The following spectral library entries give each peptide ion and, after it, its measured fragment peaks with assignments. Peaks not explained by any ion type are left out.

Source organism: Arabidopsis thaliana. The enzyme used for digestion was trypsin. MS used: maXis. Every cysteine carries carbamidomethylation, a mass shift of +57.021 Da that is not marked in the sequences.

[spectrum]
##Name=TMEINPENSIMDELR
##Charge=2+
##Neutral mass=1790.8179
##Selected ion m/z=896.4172
#m/z | Abundance | assignment
205.1002 | 2 | a2
233.0947 | 6 | b2
288.2018 | 2 | y2
339.1659 | 4 | int. EIN-H2O
341.1450 | 2 | int. NPE
357.1772 | 5 | int. EIN
362.1366 | 44 | b3
374.1749 | 2 | int. MEI
417.2459 | 5 | y3
447.2276 | 8 | a4
457.2118 | 3 | b4-H2O
475.2214 | 20 | b4
532.2742 | 7 | y4
561.2692 | 3 | a5
571.2555 | 4 | b5-H2O
572.2382 | 7 | b5-NH3
589.2644 | 21 | b5
593.2780 | 1 | y10-H2O²⁺
602.2874 | 11 | y10²⁺
650.7989 | 2 | y11-NH3²⁺
659.3088 | 6 | y11²⁺
663.3123 | 14 | y5
715.8516 | 2 | y12²⁺
776.3939 | 6 | y6
780.3722 | 1 | y13²⁺
780.8774 | 2 | y13²⁺ isotope
815.3632 | 1 | b7
863.4285 | 10 | y7
887.9055 | 6 | precursor-NH3²⁺
929.4062 | 2 | b8
977.4693 | 7 | y8
1106.5127 | 4 | y9
1112.4978 | 1 | b10-NH3
1129.5112 | 1 | b10
1186.5443 | 5 | y10-NH3
1203.5675 | 100 | y10
1300.5905 | 2 | y11-NH3
1317.6105 | 43 | y11
1430.6959 | 10 | y12
1559.7395 | 2 | y13
Estimated confidence: 99%